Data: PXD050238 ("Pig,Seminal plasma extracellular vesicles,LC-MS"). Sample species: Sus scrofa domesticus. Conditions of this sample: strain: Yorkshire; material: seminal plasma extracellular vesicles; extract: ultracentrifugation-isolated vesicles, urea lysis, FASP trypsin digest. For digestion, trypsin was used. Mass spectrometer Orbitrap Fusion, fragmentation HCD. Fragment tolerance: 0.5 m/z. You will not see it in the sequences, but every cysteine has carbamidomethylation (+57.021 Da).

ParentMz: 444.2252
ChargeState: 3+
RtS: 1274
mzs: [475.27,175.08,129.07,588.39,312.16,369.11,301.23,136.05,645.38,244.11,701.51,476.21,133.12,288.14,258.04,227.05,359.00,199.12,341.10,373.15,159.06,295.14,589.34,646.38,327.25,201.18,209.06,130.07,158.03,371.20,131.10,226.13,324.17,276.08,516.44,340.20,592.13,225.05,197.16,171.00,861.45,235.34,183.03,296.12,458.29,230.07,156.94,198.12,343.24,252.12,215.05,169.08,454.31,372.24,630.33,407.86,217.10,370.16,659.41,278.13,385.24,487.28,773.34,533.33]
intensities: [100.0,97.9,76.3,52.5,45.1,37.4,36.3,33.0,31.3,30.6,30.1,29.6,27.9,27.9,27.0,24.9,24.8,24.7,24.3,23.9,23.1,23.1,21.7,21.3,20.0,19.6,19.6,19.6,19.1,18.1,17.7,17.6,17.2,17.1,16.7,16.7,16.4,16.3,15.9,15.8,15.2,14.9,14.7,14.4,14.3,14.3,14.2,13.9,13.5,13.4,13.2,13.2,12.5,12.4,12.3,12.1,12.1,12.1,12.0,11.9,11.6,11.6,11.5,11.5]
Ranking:
1) N[Deamidated]KEPCLLYHR: 0.98
Mods: deamidation on N1; Formula: C58H91N17O17S; Monoisotopic mass: 1329.6500 Da; Error: +2.9 ppm; Cleavages seen: 8 of 9; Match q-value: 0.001; Measured neutral mass: 1329.654 Da; Residues whose order the peaks leave open: N1-K2
Fragment assignments: y1 +R at 175.08, y2 +H at 312.16, y3 +Y at 475.27, y4 +L at 588.39, y5 +L at 701.51, y6 +C at 861.45, b2 +N[Deamidated]K at 244.11, b3 +E at 373.15, b5 +PC at 630.33, y1-NH3 at 158.03, b2-H2O at 226.13, b2-NH3 at 227.05, y2-NH3 or y4++ at 295.14, immonium Y at 136.05, y3 13C at 476.21, y4 13C at 589.34